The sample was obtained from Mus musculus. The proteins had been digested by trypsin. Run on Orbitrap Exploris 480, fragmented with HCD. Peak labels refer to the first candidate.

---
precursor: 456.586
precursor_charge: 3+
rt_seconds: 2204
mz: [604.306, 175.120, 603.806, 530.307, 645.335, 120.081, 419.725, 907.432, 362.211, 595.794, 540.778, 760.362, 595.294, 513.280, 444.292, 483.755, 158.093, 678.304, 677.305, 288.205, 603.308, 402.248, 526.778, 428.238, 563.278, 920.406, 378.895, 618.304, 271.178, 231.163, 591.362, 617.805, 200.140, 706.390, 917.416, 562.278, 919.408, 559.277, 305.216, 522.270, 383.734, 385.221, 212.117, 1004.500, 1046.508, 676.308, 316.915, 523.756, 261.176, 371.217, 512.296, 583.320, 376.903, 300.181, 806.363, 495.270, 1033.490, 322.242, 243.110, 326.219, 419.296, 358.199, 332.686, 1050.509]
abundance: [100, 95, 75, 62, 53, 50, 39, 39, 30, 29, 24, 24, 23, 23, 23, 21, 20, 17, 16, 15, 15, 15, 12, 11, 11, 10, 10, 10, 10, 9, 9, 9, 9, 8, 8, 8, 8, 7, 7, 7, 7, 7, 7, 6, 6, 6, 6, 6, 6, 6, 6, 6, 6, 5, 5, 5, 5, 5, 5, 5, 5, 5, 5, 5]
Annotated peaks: [(120.081, "immonium F"), (158.093, "y1-NH3"), (175.120, "y1"), (231.163, "b1²⁺"), (243.110, "int. QN"), (271.178, "y2-NH3"), (288.205, "y2"), (305.216, "cleaved tag"), (362.211, "b3²⁺"), (385.221, "y3-NH3"), (402.248, "y3"), (419.725, "b4²⁺"), (483.755, "b5²⁺"), (512.296, "y4-H2O"), (513.280, "y4-NH3"), (530.307, "y4"), (540.778, "b6²⁺"), (591.362, "b2-NH3"), (645.335, "y5"), (706.390, "b3-NH3"), (760.362, "y6"), (907.432, "y7")]
Proposed sequence: [TMTpro]-RFDDQNLR
How sure: firm, 99%
Mods: a TMTpro tag on the N-terminus
Chemical formula: C52[13C]7H95N17[15N]2O18
Theoretical neutral mass: 1366.7278 Da
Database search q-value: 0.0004
Protein: Isoform 3 of Formin-like protein 2 (Fmnl2, A2APV2-3)
Precursor neutral mass: 1366.736 Da